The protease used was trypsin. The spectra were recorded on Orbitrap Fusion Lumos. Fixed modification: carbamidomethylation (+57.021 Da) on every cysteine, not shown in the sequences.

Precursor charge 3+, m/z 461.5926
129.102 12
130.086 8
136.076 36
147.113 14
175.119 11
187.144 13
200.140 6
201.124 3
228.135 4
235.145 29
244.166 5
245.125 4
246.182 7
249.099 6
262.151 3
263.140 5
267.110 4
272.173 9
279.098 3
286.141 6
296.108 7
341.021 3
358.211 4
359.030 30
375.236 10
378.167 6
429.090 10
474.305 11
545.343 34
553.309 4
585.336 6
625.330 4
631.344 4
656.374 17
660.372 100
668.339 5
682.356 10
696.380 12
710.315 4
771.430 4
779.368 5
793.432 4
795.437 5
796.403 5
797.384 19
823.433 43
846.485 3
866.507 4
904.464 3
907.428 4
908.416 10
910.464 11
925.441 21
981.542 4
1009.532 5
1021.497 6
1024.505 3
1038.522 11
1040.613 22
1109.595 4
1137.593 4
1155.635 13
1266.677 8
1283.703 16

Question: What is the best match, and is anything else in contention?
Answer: VQDIRPADEIVK 0.99

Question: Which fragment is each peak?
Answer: 129.102 -> y1-H2O+, 130.086 -> y1-NH3+, 147.113 -> y1+, 200.140 -> a2+, 228.135 -> b2+, 246.182 -> y2+, 771.430 -> y7+, 1024.505 -> b9+, 1040.613 -> y9+, 1109.595 -> a10+, 1137.593 -> b10+, 1155.635 -> y10+, 1266.677 -> y11-NH3+, 1283.703 -> y11+
Likely interfering peptide: VYDAVLSR (2+), giving 175.119 -> y1+, 262.151 -> y2+, 263.140 -> b2+, 375.236 -> y3+, 378.167 -> b3+, 474.305 -> y4+, 545.343 -> y5+, 660.372 -> y6+, 823.433 -> y7+